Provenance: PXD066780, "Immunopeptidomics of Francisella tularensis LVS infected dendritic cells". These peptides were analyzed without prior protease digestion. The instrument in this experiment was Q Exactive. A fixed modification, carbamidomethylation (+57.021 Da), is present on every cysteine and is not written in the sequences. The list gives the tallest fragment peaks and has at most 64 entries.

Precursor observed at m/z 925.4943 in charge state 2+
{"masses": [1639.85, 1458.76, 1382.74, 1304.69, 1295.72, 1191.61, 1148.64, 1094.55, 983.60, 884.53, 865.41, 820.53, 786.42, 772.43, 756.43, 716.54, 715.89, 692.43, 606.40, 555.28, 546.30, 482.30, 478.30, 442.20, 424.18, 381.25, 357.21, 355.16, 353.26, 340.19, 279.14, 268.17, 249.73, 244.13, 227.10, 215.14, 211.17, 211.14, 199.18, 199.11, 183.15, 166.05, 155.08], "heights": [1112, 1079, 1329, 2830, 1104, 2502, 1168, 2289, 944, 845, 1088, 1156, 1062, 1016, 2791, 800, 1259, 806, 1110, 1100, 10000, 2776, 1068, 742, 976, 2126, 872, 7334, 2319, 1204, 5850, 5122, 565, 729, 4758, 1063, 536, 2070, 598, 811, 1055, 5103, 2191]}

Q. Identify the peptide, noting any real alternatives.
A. IPEQSFYTKPLPGIIM[Oxidation] 0.99

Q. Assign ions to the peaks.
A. {"155.08": "int(PG)", "166.05": "y(1)", "183.15": "a(2)", "199.11": "int(PE-CO)", "211.14": "b(2)", "215.14": "y(2)-CH4SO", "227.10": "int(PE)", "268.17": "int(LPG)", "279.14": "y(2)", "340.19": "b(3)", "355.16": "int(PEQ)", "381.25": "int(LPGI)", "442.20": "int(PEQS)", "478.30": "int(PLPGI)", "482.30": "y(5)-CH4SO", "546.30": "y(5)", "555.28": "b(5)", "692.43": "y(7)-CH4SO", "756.43": "y(7)", "786.42": "b(14)++", "820.53": "y(8)-CH4SO", "865.41": "b(7)", "884.53": "y(8)", "1094.55": "b(9)", "1148.64": "y(10)", "1191.61": "b(10)", "1304.69": "b(11)", "1382.74": "y(12)", "1458.76": "b(13)", "1639.85": "y(14)"}